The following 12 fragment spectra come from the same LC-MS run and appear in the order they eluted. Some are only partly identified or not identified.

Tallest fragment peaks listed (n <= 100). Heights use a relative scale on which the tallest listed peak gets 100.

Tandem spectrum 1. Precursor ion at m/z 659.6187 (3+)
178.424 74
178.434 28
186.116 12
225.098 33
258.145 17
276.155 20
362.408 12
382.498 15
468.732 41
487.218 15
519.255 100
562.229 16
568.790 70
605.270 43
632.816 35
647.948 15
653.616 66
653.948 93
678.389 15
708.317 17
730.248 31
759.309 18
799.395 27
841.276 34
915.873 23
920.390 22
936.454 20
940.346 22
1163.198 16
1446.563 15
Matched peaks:
225.098: b2
258.145: y2-H2O
276.155: y2
468.732: y8 2+
519.255: y9 2+
562.229: b5
568.790: y10 2+
632.816: y11 2+
653.616: p-H2O 3+
653.948: p-NH3 3+
708.317: y12 2+
799.395: y7
841.276: b7
915.873: b16 2+
920.390: y16 2+
936.454: y8
940.346: b8
Peptide: HSSYSC[+47.9847]QVTHEGHTVEK
Probability correct: 0.90
Other candidates: none found

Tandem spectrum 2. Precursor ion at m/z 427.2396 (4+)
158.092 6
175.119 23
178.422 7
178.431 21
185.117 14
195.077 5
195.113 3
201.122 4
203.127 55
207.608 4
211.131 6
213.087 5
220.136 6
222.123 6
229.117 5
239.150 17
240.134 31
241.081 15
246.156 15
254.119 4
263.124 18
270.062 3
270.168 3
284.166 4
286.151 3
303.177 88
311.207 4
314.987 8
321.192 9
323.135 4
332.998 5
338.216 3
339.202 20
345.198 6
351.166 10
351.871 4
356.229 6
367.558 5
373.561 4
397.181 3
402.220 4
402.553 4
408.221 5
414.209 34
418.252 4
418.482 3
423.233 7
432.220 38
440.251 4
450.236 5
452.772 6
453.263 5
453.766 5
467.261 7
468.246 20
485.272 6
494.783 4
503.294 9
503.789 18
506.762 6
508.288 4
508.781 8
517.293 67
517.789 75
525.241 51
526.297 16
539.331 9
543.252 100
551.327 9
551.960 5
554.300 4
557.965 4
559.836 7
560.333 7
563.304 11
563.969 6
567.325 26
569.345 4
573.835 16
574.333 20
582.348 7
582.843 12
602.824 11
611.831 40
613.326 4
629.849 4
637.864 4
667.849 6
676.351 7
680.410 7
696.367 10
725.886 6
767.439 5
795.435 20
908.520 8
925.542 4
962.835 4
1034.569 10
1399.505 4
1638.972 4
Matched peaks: none made
Peptide: unassigned

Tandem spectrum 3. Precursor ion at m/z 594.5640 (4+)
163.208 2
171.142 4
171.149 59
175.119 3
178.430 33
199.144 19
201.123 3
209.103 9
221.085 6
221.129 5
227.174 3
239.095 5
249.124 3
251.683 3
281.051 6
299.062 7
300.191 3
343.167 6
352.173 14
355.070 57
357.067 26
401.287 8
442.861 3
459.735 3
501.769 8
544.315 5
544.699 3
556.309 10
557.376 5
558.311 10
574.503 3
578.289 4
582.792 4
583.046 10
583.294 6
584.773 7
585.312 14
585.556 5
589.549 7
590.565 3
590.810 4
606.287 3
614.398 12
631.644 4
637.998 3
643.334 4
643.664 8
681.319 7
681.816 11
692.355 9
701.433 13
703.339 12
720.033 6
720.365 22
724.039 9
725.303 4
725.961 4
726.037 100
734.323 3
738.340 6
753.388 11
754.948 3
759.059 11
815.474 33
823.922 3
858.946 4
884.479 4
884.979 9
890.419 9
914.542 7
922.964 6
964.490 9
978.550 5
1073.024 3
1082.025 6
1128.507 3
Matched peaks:
171.149: a2
175.119: y1
199.144: b2
300.191: b3
401.287: y3
557.376: y5
614.398: y6
643.334: y18 3+
643.664: y18 3+ isotope
692.355: y19 3+
701.433: y7
726.037: y20 3+
759.059: y21 3+
815.474: y8
884.479: y17 2+
884.979: y17 2+ isotope
914.542: y9
964.490: y18 2+
Peptide: VVTFC[+57.0215]GHTSKTNQVNSGGVLLR picked at isotope +1
Probability correct: 0.99
Other candidates: none found

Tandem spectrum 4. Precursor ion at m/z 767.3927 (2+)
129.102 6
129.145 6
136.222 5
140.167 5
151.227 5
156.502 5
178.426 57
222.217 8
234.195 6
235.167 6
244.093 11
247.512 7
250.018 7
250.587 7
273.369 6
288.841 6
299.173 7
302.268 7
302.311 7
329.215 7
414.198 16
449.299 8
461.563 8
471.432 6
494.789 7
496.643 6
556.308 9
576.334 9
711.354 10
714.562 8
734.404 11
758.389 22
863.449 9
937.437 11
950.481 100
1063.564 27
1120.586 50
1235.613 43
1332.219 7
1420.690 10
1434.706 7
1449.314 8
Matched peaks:
129.102: y1-H2O
244.093: int(QD)
299.173: b3
414.198: b4
576.334: y5
734.404: y7
758.389: p-H2O 2+
863.449: y8
950.481: y9
1063.564: y10
1120.586: y11
1235.613: y12
1420.690: y14
Peptide: IGQDGIST[+27.9949]SATTNLK
Probability correct: 0.75
Other candidates: IGQDGISTS[+27.9949]ATTNLK (prob. 0.05); IGQDGIS[+27.9949]TSATTNLK (prob. 0.05)
Same sequence; the site is what is uncertain.

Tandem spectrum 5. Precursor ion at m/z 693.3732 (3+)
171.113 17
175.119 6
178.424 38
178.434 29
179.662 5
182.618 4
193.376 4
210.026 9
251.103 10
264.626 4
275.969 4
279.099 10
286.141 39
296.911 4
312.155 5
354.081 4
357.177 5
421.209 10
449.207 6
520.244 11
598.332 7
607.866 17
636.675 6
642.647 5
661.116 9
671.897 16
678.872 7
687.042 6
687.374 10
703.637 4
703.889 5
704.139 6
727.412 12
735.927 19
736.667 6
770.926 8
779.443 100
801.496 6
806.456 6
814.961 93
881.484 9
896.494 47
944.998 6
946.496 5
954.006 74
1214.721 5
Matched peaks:
171.113: b2
175.119: y1
251.103: int(DY-CO)
279.099: int(DY)
286.141: b3
421.209: a4
449.207: b4
520.244: b5
607.866: y11 2+
671.897: y12 2+
687.042: p-H2O 3+
687.374: p-H2O 3+ isotope
727.412: y13-NH3 2+
735.927: y13 2+
770.926: y14-NH3 2+
779.443: y14 2+
801.496: y6
814.961: y15 2+
896.494: y16 2+
944.998: y17-H2O 2+
954.006: y17 2+
1214.721: y11
Peptide: GLDYASQQGTAALQKELKR picked at isotope +1
Probability correct: 0.99
Other candidates: none found

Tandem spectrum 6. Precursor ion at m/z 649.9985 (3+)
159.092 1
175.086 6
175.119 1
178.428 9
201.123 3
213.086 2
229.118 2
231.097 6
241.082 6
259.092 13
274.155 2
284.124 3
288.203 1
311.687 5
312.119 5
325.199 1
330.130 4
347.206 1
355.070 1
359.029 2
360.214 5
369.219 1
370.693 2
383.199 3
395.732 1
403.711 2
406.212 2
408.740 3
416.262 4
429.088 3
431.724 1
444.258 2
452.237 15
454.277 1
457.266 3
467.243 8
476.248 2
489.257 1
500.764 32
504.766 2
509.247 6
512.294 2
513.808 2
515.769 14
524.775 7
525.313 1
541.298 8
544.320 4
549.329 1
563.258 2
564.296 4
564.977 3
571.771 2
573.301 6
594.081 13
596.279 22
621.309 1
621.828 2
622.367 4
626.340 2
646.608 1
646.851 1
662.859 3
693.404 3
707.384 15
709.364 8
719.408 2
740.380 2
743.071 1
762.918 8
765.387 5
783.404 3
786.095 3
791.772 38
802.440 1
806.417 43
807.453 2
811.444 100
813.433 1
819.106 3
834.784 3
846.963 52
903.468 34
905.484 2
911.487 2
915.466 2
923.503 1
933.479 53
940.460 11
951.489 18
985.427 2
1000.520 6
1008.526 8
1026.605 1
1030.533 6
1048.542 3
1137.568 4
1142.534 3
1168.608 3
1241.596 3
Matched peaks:
159.092: imm(W)
175.119: y1
288.203: y2
370.693: b6 2+
406.212: b7 2+
416.262: y4
504.766: y8 2+
512.294: b4
544.320: y5
563.258: b9-NH3 2+
571.771: b9 2+
621.309: b10 2+
626.340: b5
707.384: y6
740.380: b6
940.460: b8
1008.526: y8
1137.568: y9
1142.534: b9
1241.596: b10
Peptide: RNLQNNAEW[+15.9949]VYQGAIR
Probability correct: 0.40
Other candidates: none found

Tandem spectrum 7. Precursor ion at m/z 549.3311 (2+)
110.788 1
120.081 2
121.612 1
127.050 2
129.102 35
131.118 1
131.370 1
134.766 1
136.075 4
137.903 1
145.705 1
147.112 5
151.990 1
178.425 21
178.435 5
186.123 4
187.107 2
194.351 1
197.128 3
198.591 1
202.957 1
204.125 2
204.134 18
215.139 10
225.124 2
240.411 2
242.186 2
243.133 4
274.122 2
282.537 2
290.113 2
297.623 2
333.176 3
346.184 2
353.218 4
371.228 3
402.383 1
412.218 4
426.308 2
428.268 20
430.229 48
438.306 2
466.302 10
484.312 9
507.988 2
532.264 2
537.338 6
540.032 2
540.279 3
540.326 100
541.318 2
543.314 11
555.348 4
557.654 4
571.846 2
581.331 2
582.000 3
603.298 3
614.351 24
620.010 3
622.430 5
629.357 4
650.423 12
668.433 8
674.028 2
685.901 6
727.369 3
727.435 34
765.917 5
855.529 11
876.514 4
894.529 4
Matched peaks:
129.102: y1-H2O
147.112: y1
186.123: y2-H2O
187.107: y2-NH3
204.134: y2
215.139: a2
225.124: b2-H2O
242.186: int(LK)
243.133: b2
333.176: y3
353.218: b3-H2O
371.228: b3
412.218: y4-H2O
426.308: int(LKLA)
428.268: y8 2+
430.229: y4
466.302: b4-H2O
484.312: b4
537.338: b5-H2O
540.326: p-H2O 2+
543.314: y5
555.348: b5
614.351: y6
650.423: b6-H2O
668.433: b6
727.435: y7
855.529: y8
876.514: b8-H2O
894.529: b8
Peptide: ELKLAIPEGK
Probability correct: 0.99
Other candidates: none found

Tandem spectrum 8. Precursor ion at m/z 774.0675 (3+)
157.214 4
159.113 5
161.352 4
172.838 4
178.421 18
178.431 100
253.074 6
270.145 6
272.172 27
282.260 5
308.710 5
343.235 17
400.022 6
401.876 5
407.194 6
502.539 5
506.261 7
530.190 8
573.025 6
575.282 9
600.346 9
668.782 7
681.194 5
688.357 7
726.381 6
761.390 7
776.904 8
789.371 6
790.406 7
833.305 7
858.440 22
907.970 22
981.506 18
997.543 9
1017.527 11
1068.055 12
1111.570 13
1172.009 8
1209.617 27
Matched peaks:
159.113: a2
270.145: b3-H2O
343.235: y3
407.194: int(STAF)
506.261: b5
726.381: y13 2+
776.904: y14 2+
858.440: y15 2+
907.970: y16 2+
981.506: y17 2+
997.543: b9
1111.570: b10
1209.617: y11
Peptide: VSTAFVYTKNPN[+0.9840]GYSFSIPVK
Probability correct: 0.90
Other candidates: none found

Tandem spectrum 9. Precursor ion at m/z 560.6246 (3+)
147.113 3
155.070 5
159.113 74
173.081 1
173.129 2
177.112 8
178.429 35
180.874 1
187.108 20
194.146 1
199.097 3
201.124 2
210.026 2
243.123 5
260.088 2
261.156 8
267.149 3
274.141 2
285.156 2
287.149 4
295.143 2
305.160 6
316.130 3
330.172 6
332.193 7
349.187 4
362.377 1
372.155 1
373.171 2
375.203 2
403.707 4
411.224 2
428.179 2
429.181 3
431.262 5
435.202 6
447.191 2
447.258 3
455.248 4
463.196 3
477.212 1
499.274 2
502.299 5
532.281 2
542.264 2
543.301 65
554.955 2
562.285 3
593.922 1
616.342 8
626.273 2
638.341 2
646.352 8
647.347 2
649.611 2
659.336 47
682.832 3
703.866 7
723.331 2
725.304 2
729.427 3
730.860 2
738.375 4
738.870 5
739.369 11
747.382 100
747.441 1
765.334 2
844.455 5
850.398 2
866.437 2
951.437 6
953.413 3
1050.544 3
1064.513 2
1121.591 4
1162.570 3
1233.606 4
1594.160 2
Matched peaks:
147.113: y1
159.113: a2
187.108: b2
260.088: int(SDG)
261.156: y2
274.141: b3
285.156: int(NAV)
332.193: y3
373.171: int(SDGI)
428.179: b5-H2O
431.262: y4
502.299: y5
554.955: p-NH3 3+
616.342: y6
646.352: y13 2+
703.866: y14 2+
729.427: y7
738.375: y15-H2O 2+
738.870: y15-NH3 2+
747.382: y15 2+
866.437: y8
951.437: b10
1121.591: y11
Peptide: SVSDGIAALDLNAVANK with a sodium ion in place of a proton (+21.982 Da); the site is not settled
Probability correct: 0.90
Other candidates: none found

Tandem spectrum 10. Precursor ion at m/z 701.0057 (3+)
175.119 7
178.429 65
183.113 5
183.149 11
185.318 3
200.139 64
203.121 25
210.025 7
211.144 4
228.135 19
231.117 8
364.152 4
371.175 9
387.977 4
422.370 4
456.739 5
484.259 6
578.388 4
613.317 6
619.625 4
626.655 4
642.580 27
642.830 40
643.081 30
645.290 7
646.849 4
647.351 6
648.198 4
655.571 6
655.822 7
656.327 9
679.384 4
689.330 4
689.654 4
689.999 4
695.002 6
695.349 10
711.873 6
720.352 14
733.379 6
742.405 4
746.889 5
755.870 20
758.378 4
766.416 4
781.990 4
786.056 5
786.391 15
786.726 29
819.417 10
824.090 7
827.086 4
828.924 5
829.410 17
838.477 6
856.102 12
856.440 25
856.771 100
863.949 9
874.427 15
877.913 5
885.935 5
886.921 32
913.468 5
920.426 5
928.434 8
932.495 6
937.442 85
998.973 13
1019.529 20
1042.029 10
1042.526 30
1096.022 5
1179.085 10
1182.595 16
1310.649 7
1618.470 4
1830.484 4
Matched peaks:
175.119: y1
200.139: a2
228.135: b2
364.152: int(TDF)
645.290: b6-NH3
655.822: y10 2+
656.327: y10 2+ isotope
695.002: p-H2O 3+
720.352: y11 2+
755.870: y12 2+
819.417: y6
829.410: y13 2+
877.913: y14-H2O 2+
886.921: y14 2+
928.434: y15-H2O 2+
932.495: y7
937.442: y15 2+
1019.529: y8
1182.595: y9
1310.649: y10
Peptide: NLTDFAEQYSIQDW[+15.9949]AKR
Probability correct: 0.70
Other candidates: none found

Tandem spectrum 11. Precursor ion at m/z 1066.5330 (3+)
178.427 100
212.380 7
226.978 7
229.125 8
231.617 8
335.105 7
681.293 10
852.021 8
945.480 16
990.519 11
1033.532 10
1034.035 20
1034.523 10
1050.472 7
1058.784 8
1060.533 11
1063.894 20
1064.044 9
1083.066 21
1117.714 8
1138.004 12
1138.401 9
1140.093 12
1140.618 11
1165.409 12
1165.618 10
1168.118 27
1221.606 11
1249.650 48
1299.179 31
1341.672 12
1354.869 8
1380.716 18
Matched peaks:
681.293: b6-H2O
1033.532: y18 2+
1034.035: y18 2+ isotope
1060.533: p-NH3 3+
1083.066: y19 2+
1168.118: y21 2+
1249.650: y22 2+
1299.179: y23 2+
1380.716: y24 2+
Peptide: DGTYYVYGIVSWGLEC[+57.0215]GKRPGVYTQVTK picked at isotope +1
Probability correct: 0.60
Other candidates: none found

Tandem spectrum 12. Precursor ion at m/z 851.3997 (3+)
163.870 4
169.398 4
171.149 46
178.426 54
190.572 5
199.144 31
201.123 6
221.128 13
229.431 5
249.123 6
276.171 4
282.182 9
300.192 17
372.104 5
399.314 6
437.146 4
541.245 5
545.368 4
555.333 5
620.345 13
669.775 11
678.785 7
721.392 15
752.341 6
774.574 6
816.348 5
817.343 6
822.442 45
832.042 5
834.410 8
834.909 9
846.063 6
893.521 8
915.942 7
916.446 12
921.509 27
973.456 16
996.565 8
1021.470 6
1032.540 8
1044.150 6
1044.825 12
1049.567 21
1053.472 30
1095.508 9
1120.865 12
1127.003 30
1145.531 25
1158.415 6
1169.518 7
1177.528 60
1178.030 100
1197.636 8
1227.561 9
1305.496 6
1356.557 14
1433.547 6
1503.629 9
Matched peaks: none made
Peptide: unidentified

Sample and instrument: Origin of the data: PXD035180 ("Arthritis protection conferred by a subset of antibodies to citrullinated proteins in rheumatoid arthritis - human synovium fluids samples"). Organism of origin: Homo sapiens. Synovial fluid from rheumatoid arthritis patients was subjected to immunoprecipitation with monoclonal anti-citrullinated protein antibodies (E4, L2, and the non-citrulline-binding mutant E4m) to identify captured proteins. Recorded for this sample: material: synovial fluid, immunoprecipitated; clinical group: rheumatoid arthritis. Digestion: trypsin. Instrument and fragmentation method: Orbitrap Fusion Lumos, HCD.